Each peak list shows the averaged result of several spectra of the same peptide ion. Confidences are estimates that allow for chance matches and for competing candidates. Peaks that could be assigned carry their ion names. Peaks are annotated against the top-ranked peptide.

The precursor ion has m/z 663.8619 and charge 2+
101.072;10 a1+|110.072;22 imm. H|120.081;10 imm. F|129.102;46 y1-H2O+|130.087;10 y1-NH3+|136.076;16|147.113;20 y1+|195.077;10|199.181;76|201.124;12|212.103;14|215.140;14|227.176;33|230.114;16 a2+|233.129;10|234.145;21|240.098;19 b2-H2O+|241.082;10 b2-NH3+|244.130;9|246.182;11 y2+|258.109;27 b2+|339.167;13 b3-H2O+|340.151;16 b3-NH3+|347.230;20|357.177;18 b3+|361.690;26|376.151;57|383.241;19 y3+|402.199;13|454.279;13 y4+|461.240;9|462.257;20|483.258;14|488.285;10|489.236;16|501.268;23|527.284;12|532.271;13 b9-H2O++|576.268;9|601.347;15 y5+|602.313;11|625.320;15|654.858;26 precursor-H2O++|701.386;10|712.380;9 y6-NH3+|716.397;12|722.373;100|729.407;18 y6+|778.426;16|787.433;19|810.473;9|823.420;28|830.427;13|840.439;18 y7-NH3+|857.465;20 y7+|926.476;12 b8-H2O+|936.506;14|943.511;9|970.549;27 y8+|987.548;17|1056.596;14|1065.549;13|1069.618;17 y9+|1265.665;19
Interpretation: QEVLQQFAHVK [99%]
Mods: none | Theoretical neutral mass: 1325.7092 Da | Share of listed intensity explained: 37% | Source protein: 2-oxoglutarate dehydrogenase E1 component (sucA, P0AFG3)

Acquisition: Organism of origin: Escherichia coli. The fragmentation method was HCD.